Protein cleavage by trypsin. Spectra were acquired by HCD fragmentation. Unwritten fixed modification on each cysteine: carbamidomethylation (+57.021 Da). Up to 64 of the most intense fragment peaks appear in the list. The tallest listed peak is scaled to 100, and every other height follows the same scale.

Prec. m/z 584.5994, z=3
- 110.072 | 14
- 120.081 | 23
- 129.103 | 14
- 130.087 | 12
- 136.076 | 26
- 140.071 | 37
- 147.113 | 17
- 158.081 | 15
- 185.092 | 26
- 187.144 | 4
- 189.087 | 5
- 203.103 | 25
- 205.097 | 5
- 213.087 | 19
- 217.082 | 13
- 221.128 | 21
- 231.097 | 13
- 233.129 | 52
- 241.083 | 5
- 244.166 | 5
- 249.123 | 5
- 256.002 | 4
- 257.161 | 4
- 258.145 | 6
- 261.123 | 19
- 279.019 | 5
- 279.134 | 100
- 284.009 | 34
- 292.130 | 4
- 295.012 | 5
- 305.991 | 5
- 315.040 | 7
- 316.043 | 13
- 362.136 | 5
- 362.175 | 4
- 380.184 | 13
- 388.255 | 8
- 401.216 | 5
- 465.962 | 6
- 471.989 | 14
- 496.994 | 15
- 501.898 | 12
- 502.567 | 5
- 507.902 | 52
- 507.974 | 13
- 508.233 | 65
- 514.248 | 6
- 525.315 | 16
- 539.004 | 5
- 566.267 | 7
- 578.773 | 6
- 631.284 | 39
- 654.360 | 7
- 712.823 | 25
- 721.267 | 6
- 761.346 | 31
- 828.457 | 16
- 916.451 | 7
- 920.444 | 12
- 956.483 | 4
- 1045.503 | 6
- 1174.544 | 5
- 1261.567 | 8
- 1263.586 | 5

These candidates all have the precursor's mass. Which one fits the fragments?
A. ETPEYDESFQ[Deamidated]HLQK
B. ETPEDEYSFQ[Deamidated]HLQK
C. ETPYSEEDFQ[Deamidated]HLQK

Final answer: C, ETPYSEEDFQ[Deamidated]HLQK.

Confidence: high, 99%
Peak identities: 147.11 is y1 | 388.26 is y3 | 525.32 is y4 | 654.36 is y5 | 401.22 is y6^2 | 916.45 is y7 | 1045.50 is y8 | 1174.54 is y9 | 1261.57 is y10 | 631.28 is y10^2 | 712.82 is y11^2 | 761.35 is y12^2 | 507.90 is y12^3 | 231.10 is b2 | 129.10 is y1-H2O | 130.09 is y1-NH3 | 257.16 is y2-H2O | 258.15 is y2-NH3 | 514.25 is y8-H2O^2 | 578.77 is y9-H2O^2 | 213.09 is b2-H2O | 203.10 is a2 | 721.27 is int PYSEED | 110.07 is H immonium | 120.08 is F immonium | 136.08 is Y immonium | 508.23 is y12^3 M+1